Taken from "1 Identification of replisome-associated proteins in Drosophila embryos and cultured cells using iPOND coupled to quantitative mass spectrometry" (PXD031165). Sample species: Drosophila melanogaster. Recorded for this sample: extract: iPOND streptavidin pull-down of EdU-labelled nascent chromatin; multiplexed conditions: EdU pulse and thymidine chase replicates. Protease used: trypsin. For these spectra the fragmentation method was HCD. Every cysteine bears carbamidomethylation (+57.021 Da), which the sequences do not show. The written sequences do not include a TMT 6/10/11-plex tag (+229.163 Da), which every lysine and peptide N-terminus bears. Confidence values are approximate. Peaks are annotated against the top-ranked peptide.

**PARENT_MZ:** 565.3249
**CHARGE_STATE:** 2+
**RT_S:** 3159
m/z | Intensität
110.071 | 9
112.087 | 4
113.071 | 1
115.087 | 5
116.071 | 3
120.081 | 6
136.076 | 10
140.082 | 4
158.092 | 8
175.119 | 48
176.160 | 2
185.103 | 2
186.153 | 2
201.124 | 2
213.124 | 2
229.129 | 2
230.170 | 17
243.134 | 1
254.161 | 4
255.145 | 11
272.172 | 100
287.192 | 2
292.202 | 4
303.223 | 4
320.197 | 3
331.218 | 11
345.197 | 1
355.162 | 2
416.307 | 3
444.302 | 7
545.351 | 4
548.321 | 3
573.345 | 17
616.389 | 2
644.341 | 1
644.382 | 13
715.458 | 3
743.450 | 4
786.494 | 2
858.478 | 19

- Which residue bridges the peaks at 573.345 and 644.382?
  Peak-to-peak difference 71.037; matches alanine (A), residue mass 71.037.

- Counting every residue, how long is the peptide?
  Residues: 8.

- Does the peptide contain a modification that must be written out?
  None to report.

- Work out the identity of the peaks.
  175.119 = y1 +R, 272.172 = y2 +P, 331.218 = b1 +T, 444.302 = b2 +L, 573.345 = b3 +E, 644.382 = b4 +A, 743.450 = b5 +V, 858.478 = b6 +D, 158.092 = y1-NH3, 254.161 = y2-H2O, 255.145 = y2-NH3, 303.223 = a1, 416.307 = a2, 545.351 = a3, 616.389 = a4, 715.458 = a5, 243.134 = int LE, 112.087 = immonium R-NH3, 230.170 = whole tag

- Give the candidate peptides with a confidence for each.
  #1 TLEAVDPR, probability 99%

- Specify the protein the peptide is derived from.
  Vesicle-fusing ATPase 2 (Nsf2, P54351), residues 158 to 165.

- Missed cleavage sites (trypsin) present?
  It has none.